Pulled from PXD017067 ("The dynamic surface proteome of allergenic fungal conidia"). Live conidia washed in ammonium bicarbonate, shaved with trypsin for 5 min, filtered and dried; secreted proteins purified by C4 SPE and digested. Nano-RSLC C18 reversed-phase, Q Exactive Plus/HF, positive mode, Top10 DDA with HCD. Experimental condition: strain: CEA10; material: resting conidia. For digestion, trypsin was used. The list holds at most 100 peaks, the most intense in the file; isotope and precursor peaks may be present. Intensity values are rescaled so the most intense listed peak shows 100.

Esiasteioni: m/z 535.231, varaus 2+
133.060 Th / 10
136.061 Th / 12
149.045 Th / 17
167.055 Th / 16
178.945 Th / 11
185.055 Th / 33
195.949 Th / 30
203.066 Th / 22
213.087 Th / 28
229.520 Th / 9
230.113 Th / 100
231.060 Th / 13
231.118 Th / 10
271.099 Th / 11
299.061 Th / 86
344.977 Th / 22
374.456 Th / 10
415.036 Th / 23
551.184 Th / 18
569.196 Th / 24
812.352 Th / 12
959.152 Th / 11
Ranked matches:
1. DDGGSHIGTPN | 90%
Backbone bonds with an ion: 4 of 10
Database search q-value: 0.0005
Protein: GPI anchored protein, putative (AFUA_4G09600, Q4WPK6)
Protein positions: 468-478
Peptide ends: one end was not made by the enzyme
Residues whose order the peaks leave open: G3-H6, I7-T9
Peak identities:
y2+: 230.113
y2-NH3+: 213.087
b6+: 569.196
a2+: 203.066
b6-H2O+: 551.184
b2+: 231.060
y1+: 133.060
y2+ M+1: 231.118